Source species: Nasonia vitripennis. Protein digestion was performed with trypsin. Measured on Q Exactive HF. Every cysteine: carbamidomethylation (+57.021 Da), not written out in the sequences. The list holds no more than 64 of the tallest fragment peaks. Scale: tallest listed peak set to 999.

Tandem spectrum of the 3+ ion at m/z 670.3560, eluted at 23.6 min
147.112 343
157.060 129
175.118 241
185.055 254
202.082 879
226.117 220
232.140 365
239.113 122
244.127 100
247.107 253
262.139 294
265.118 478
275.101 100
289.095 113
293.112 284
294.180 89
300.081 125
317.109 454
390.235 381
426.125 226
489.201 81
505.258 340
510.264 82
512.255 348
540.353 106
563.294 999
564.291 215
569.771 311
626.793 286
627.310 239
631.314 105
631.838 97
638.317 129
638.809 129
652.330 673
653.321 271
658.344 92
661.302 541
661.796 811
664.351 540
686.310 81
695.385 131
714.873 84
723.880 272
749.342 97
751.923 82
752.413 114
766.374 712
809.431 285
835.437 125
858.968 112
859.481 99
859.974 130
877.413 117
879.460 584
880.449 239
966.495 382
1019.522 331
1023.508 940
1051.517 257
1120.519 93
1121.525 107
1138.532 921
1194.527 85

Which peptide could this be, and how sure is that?
* EYVDLKKNPSSGKPYGAR: secure

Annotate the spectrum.
mz,ion
175.118,y1
265.118,a2
275.101,b2-H2O
293.112,b2
489.201,b4-H2O
510.264,y10 2+
563.294,y5
664.351,precursor-H2O 3+
695.385,y13 2+
714.873,b13-H2O 2+
723.880,b13 2+
751.923,y14 2+
809.431,y15 2+
835.437,y8
858.968,y16 2+
1019.522,y10
Likely co-fragmented peptide: SNDGSLNFDKDK, 2+, precursor 670.31. Ions: y1 147.112, b2 202.082, y2 262.139, b3 317.109, y3 390.235, y4 505.258, y5 652.330, y6 766.374, y9 1023.508, y10 1138.532